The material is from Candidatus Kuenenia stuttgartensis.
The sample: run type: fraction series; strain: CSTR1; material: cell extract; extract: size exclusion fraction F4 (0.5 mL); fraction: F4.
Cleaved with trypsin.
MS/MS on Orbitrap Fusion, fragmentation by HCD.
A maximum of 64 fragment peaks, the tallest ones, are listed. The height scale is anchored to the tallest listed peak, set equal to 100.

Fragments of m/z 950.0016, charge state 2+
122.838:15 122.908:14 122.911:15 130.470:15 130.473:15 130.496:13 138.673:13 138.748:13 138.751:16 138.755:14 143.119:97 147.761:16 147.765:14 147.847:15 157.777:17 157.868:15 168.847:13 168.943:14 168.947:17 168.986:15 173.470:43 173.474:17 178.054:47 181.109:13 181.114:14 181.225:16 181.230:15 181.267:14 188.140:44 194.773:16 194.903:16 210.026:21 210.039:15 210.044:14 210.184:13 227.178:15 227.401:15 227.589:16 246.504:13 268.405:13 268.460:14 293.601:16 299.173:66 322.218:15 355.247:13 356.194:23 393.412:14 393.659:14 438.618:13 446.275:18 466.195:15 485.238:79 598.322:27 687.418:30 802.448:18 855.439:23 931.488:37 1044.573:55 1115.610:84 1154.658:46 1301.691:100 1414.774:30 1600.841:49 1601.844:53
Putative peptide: (+57.02)-LQGEIWALEDQLSLAR - leaning
Observed mass: 1897.989 Da
Interpreted peaks: 1301.69 = y11; 143.12 = a1; 1115.61 = y10; 485.24 = b4; 299.17 = b2; 1044.57 = y9; 1601.84 = y14+i; 1600.84 = y14; 931.49 = y8; 687.42 = y6; 1414.77 = y12; 598.32 = b5; 356.19 = b3; 855.44 = b7; 802.45 = y7; 446.28 = y4